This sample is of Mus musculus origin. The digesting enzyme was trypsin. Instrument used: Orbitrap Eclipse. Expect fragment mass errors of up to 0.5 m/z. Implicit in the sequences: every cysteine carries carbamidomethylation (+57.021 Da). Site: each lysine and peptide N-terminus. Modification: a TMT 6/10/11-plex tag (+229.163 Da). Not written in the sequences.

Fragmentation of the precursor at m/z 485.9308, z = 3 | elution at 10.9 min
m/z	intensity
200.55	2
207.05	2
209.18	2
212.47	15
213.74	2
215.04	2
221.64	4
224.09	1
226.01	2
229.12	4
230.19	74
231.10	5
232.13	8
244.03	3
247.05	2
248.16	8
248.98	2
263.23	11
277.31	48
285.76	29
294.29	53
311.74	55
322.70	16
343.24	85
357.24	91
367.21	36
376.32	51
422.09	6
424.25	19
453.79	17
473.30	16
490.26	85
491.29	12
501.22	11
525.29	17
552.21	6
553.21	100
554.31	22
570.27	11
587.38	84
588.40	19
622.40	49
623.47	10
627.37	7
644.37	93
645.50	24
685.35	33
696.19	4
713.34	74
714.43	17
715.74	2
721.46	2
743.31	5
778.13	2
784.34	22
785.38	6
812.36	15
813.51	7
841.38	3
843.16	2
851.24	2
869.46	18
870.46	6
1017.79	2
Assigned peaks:
376.32: y1 +K
490.26: y2 +N
587.38: y3 +P
294.29: y3^2
644.37: y4 +G
322.70: y4^2
743.31: y5 +V
367.21: b1 +H
424.25: b2 +G
553.21: b3 +E
277.31: b3^2
713.34: b4 +C
357.24: b4^2
812.36: b5 +V
869.46: b6 +G
473.30: y2-NH3
570.27: y3-NH3
627.37: y4-NH3
525.29: a3
491.29: y2 M+1
554.31: b3 M+1
588.40: y3 M+1
645.50: y4 M+1
714.43: b4 M+1
813.51: b5 M+1
870.46: b6 M+1
Best hit: HGECVGPNK (firm)
Calculated mass: 1454.7706 Da
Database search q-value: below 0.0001
Protein match: Nephronectin (Npnt, Q91V88)
Location: 66-74
Protein's organism: Mus musculus
Precursor neutral mass: 1454.771 Da
Stretches of unproven order: none